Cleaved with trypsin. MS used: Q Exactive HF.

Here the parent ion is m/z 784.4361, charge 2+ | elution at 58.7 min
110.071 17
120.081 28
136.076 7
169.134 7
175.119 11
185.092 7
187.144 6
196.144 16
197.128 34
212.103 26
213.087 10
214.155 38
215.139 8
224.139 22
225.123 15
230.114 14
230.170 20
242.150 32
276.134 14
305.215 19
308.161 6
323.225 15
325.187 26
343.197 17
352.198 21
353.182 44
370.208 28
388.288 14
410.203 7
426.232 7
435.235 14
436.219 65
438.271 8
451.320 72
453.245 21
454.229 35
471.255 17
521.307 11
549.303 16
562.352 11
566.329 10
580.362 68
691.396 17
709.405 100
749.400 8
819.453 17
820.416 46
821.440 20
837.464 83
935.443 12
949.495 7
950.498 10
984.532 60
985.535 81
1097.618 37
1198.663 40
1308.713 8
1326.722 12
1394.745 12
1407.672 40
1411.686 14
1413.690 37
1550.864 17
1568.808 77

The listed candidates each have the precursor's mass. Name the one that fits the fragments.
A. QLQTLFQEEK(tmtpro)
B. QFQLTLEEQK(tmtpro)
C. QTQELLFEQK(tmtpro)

Choice A, QLQTLFQEEK(tmtpro). Matches among the b and y ions: 11 for A, 3 for B and 2 for C.

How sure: confident, 99%
Peak annotations: 120.081: imm. F | 187.144: int(TL-CO) | 197.128: int(TL-H2O) | 212.103: int(QT-H2O) | 214.155: a2 | 215.139: int(TL) | 224.139: b2-H2O | 225.123: b2-NH3 | 230.114: int(QT) | 242.150: b2 | 276.134: int(FQ) | 305.215: intact tag | 325.187: int(LQT-H2O) | 343.197: int(LQT) | 352.198: b3-H2O | 353.182: b3-NH3 | 370.208: b3 | 451.320: y1 | 453.245: b4-H2O | 454.229: b4-NH3 | 471.255: b4 | 562.352: y2-H2O | 566.329: b5-H2O | 580.362: y2 | 691.396: y3-H2O | 709.405: y3 | 819.453: y4-H2O | 837.464: y4 | 984.532: y5 | 1097.618: y6 | 1198.663: y7 | 1308.713: y8-H2O | 1326.722: y8